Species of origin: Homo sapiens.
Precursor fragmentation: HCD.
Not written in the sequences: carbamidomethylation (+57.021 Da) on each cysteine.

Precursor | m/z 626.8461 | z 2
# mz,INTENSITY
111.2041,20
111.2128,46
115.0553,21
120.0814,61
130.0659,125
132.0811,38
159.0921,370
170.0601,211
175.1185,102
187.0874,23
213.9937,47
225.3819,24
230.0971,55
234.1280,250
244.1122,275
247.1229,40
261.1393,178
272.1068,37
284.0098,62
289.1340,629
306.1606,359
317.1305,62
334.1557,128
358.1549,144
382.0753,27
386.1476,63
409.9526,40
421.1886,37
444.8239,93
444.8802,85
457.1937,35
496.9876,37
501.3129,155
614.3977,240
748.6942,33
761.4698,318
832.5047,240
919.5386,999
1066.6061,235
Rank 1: WFSAFLNVLR
Probability correct: 0.99
Monoisotopic mass: 1251.6764 Da | Error: +1.0 ppm | Species: Homo sapiens
Annotated peaks: y_1 at 175.12, y_4 at 501.31, y_5 at 614.40, y_6 at 761.47, y_7 at 832.50, y_8 at 919.54, y_9 at 1066.61, b_2 at 334.16, b_3 at 421.19, a_2 at 306.16, immonium F at 120.08, immonium W at 159.09